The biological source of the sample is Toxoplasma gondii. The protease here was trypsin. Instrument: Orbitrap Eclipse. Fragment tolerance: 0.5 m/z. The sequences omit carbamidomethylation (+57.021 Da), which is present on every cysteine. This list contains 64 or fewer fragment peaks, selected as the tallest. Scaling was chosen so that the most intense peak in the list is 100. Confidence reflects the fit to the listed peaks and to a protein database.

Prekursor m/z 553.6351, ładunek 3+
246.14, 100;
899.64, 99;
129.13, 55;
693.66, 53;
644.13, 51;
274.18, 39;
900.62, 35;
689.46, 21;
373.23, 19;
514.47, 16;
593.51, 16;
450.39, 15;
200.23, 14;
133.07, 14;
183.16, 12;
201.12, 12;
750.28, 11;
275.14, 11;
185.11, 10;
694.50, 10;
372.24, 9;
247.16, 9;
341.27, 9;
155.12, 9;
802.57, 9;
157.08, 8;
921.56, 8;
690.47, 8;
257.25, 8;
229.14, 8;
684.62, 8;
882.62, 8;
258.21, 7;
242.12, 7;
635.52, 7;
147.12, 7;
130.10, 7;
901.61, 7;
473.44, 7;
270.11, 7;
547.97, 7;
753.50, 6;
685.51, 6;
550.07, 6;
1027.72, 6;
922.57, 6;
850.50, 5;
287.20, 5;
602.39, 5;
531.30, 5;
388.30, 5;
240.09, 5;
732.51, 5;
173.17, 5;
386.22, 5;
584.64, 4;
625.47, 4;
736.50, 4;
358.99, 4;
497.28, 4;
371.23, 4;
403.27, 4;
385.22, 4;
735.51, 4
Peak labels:
129.13: y1-H2O
133.07: a1
147.12: y1
246.14: a2
274.18: b2
373.23: b3
386.22: y3-NH3
403.27: y3
450.39: y8++
514.47: y9++
531.30: y4
550.07: y10++
593.51: y11++
602.39: y5
644.13: y12++
689.46: y6
690.47: y6 isotope
693.66: y13++
750.28: y14++
802.57: y7
899.64: y8
900.62: y8 isotope
1027.72: y9
Assignment: CLVTSAKPLSAQQQK
Assignment confidence: high
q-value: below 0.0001
From protein: ATP synthase F1, delta subunit protein (TGME49_284540, A0A125YKG0)
Residues: 180-194
Species: Toxoplasma gondii